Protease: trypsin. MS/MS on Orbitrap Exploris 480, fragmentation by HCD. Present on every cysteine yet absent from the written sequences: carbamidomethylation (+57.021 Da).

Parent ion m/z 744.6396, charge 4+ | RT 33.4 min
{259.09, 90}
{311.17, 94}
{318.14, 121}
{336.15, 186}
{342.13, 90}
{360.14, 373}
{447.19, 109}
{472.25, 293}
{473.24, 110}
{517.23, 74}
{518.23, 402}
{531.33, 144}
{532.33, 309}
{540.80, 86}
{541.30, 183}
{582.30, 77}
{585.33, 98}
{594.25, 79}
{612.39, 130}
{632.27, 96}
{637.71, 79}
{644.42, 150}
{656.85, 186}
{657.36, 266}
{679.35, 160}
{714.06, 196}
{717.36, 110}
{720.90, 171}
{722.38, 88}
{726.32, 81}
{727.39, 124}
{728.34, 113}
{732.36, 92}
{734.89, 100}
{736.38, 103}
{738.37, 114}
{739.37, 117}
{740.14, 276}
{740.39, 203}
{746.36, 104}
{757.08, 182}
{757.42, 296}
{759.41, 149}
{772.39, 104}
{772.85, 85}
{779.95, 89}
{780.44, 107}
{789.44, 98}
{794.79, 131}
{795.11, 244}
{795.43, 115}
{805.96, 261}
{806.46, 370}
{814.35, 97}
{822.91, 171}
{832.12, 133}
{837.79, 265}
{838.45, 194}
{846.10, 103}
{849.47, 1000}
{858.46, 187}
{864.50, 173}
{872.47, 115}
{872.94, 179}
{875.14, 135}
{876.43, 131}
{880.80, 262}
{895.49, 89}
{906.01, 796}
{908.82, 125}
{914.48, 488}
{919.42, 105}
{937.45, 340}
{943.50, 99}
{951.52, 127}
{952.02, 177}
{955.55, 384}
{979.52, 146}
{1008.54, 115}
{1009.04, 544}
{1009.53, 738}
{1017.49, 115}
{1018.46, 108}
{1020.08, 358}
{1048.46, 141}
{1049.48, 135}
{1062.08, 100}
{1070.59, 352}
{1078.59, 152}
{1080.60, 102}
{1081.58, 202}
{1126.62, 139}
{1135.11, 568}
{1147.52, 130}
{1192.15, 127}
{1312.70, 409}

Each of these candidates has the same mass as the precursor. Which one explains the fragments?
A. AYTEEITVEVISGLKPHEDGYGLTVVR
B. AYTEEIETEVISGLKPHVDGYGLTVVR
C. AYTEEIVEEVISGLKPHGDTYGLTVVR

Answer: B

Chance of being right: 98%
Fragment assignments:
* 644.42 = y6
* 864.50 = y8
* 979.52 = y9
* 1078.59 = y10
* 1312.70 = y12
* 656.85 = y12^2+
* 720.90 = y13^2+
* 805.96 = y15^2+
* 849.47 = y16^2+
* 906.01 = y17^2+
* 955.55 = y18^2+
* 1020.08 = y19^2+
* 1070.59 = y20^2+
* 714.06 = y20^3+
* 1135.11 = y21^2+
* 757.08 = y21^3+
* 837.79 = y23^3+
* 880.80 = y24^3+
* 914.48 = y25^3+
* 336.15 = b3
* 594.25 = b5
* 1062.08 = y20-17^2+
* 318.14 = b3-18
* 919.42 = b8-18
* 1048.46 = b9-18
* 1147.52 = b10-18
* 740.14 = parent-18^4+
* 740.39 = parent-17^4+
* 259.09 = internal EE
* 342.13 = internal TEE-18
* 360.14 = internal TEE
* 757.42 = y21^3+ 13C
* 806.46 = y15^2+ 13C